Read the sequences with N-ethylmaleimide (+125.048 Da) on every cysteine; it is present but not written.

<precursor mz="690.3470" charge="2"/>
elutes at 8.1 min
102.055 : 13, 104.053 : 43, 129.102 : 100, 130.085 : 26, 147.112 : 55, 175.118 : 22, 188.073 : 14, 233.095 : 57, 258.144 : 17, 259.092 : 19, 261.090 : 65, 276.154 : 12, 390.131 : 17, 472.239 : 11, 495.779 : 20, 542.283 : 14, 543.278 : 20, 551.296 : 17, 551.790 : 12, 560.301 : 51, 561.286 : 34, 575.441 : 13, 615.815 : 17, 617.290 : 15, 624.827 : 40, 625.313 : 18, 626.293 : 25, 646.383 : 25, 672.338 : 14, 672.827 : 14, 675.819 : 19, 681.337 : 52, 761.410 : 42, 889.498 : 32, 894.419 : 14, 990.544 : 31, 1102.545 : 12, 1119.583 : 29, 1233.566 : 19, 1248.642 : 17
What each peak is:
| m/z | ion |
|---|---|
| 147.112 | y1 |
| 276.154 | y2 |
| 646.383 | y5 |
| 761.410 | y6 |
| 889.498 | y7 |
| 990.544 | y8 |
| 495.779 | y8++ |
| 1119.583 | y9 |
| 560.301 | y9++ |
| 1248.642 | y10 |
| 624.827 | y10++ |
| 261.090 | b2 |
| 390.131 | b3 |
| 1233.566 | b10 |
| 617.290 | b10++ |
| 129.102 | y1-H2O |
| 130.085 | y1-NH3 |
| 258.144 | y2-H2O |
| 551.296 | y9-H2O++ |
| 551.790 | y9-NH3++ |
| 615.815 | y10-H2O++ |
| 233.095 | a2 |
| 681.337 | prec-H2O++ |
| 259.092 | int(EE) |
| 102.055 | imm E |
| 104.053 | imm M |
Peptide: MEETKDRLTEK
ID confidence: near certain
Theoretical neutral mass: 1378.6762 Da
Error: +2.3 ppm
Matched intensity: 78%
Cleavages seen: 8 of 10
Protein: Protein FAM210A (Fam210a, Q5XIJ4)
Residues: 248-258
Organism: Rattus norvegicus
Observed mass: 1378.679 Da

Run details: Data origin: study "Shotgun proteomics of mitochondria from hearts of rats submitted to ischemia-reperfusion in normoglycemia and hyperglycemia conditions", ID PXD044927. Sample source (organism): Rattus norvegicus. Sample details: material: cardiac mitochondria; treatment: ex vivo ischemia-reperfusion; medium: hyperglycemic Krebs-Henseleit buffer. Enzyme used for proteolysis: trypsin. MS instrument: Q Exactive HF.